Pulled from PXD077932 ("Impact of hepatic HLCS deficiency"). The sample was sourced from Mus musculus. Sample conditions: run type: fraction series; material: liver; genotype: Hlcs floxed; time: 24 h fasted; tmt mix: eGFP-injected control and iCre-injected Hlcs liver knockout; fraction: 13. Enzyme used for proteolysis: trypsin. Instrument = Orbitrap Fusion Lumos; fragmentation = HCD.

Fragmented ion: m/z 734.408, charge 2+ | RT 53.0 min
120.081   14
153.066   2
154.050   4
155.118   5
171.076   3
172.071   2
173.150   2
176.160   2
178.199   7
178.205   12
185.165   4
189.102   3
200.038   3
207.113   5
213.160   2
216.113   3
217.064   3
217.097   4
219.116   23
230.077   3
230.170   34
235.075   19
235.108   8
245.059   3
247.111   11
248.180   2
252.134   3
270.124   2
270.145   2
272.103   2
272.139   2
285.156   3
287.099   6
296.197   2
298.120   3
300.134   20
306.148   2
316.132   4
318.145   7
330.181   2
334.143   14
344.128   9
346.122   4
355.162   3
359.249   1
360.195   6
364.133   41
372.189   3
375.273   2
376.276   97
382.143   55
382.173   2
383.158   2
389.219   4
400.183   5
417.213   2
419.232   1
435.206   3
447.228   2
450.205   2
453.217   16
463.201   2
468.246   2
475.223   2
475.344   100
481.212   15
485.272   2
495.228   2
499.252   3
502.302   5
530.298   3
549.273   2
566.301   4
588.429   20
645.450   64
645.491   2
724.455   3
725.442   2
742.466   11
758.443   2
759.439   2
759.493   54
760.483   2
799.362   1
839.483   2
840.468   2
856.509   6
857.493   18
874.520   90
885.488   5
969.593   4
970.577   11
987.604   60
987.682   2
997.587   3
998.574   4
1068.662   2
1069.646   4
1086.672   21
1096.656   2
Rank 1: FSM(+15.99)VIDNGIVK(+229.16), 0.99
Calculated monoisotopic mass: 1466.8006 Da
Cleavages seen: 9 of 10
Protein's organism: Mus musculus
Observed mass: 1466.801 Da
Assigned peaks:
120.08	F immonium
172.07	internal NG
185.17	internal VI-CO
207.11	a2
213.16	internal VI
217.06	internal SM(+15.99)-H2O
217.10	b2-H2O
219.12	internal M(+15.99)V-CO
230.08	internal DN
230.17	tag ion
235.08	internal SM(+15.99)
235.11	b2
247.11	internal M(+15.99)V
285.16	internal NGI
287.10	internal DNG
316.13	internal SM(+15.99)V-H2O
318.15	b3-CH4SO
334.14	internal SM(+15.99)V
359.25	y1-NH3
360.20	internal M(+15.99)VI
364.13	b3-H2O
376.28	y1
382.14	b3
400.18	internal IDNG
417.21	b4-CH4SO
447.23	internal SM(+15.99)VI
453.22	a4
463.20	b4-H2O
475.22	internal M(+15.99)VID
475.34	y2
481.21	b4
530.30	b5-CH4SO
588.43	y3
645.45	y4
742.47	y5-NH3
759.49	y5
856.51	y6-H2O
857.49	y6-NH3
874.52	y6
969.59	y7-H2O
970.58	y7-NH3
987.60	y7
1068.66	y8-H2O
1069.65	y8-NH3
1086.67	y8